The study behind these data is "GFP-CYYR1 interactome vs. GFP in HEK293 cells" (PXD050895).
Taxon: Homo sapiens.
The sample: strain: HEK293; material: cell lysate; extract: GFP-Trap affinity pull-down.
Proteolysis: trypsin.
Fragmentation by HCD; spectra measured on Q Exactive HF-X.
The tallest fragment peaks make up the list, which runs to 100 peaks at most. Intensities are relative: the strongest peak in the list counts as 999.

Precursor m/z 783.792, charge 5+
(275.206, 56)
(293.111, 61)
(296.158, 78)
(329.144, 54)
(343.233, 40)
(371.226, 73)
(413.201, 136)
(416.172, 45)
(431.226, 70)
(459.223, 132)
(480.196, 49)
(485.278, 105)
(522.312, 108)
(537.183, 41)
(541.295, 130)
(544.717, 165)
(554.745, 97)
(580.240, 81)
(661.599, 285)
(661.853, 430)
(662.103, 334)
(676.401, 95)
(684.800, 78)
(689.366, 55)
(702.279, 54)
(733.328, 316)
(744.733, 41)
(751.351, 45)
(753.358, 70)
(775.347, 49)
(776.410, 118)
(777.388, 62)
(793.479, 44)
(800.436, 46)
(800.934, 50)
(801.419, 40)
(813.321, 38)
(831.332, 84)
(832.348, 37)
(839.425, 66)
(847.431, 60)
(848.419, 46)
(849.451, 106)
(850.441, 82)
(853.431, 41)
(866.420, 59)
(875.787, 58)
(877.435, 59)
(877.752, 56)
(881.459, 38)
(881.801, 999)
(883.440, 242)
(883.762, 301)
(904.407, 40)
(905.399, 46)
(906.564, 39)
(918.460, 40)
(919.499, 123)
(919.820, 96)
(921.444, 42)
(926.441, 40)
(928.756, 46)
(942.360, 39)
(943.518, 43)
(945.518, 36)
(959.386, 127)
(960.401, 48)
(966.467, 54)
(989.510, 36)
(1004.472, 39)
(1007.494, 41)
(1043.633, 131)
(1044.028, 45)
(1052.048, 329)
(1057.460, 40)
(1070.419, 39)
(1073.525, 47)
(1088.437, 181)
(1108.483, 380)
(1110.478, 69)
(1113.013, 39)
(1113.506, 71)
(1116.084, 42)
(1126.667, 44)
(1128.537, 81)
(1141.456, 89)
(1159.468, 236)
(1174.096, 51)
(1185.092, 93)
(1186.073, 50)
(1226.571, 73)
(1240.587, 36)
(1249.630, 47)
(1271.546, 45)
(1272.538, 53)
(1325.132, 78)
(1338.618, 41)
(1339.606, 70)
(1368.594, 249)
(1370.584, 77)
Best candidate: TLENDEEQEALPSLDKPGWYSQGNAVHLYELLKK
P(correct): 0.90
Mods: none
Formula: C175H268N44O58
Intensity explained: 34%
Protein match: 5'-nucleotidase domain-containing protein 1 (NT5DC1, Q5TFE4)
Residues: 266-299
Organism: Homo sapiens
Ion assignments: 881.801 (y23+++), 1052.048 (y18++), 1159.468 (b10), 1088.437 (b9), 413.201 (internal PSLD), 1043.633 (y8), 541.295 (internal PSLDK), 959.386 (b8), 919.499 (y24+++), 522.312 (y8++), 849.451 (y22+++), 1141.456 (b10-H2O), 831.332 (b7), 275.206 (y2), 329.144 (internal QEA), 702.279 (b6), 1272.538 (b11), 800.934 (y14++ isotope), 800.436 (y14++), 793.479 (y6), 1116.084 (y19++), 906.564 (y7), 942.360 (b8-NH3), 1070.419 (b9-H2O), 813.321 (b7-H2O)